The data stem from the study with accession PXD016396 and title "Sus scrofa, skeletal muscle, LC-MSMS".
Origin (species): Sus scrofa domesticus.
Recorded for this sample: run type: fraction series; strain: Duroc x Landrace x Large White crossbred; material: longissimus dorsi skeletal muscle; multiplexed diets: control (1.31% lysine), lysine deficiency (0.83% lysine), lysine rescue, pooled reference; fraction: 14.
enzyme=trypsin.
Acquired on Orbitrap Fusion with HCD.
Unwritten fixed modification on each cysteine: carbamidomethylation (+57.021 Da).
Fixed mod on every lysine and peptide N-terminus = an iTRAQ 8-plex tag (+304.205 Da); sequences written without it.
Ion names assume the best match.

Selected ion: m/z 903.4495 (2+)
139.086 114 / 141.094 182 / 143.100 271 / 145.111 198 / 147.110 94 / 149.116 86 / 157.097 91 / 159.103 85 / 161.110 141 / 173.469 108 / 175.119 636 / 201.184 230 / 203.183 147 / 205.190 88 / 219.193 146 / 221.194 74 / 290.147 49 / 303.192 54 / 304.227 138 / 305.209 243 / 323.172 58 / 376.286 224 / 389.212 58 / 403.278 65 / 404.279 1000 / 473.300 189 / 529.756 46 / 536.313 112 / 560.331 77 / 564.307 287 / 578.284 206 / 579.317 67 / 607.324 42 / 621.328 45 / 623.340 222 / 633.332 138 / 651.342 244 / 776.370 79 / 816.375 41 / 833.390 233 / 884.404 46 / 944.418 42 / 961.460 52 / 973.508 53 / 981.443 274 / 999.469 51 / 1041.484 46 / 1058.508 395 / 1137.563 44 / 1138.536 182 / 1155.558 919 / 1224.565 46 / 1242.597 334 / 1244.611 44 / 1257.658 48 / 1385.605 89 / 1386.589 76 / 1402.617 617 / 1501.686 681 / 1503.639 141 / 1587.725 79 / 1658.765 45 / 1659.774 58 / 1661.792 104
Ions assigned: 175.12 [y1 +R] | 290.15 [y2 +D] | 389.21 [y3 +V] | 776.37 [y7] | 833.39 [y8 +G] | 961.46 [y9 +Q] | 1058.51 [y10 +P] | 529.76 [y10++] | 1155.56 [y11 +P] | 578.28 [y11++] | 1242.60 [y12 +S] | 1402.62 [y13 +C] | 404.28 [b1 +V] | 564.31 [b2 +C] | 651.34 [b3 +S] | 973.51 [b6 +PPQ] | 1257.66 [b10] | 816.38 [y8-NH3] | 944.42 [y9-NH3] | 1041.48 [y10-NH3] | 1137.56 [y11-H2O] | 1138.54 [y11-NH3] | 1224.57 [y12-H2O] | 1385.61 [y13-NH3] | 633.33 [b3-H2O] | 376.29 [a1] | 536.31 [a2] | 623.34 [a3] | 323.17 [int PPQ]
Match: VCSPPQGGGLCVDR
Confidence: 99%
Monoisotopic mass: 1804.8867 Da
Bond coverage: 11 of 13
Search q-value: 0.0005
Precursor neutral mass: 1804.884 Da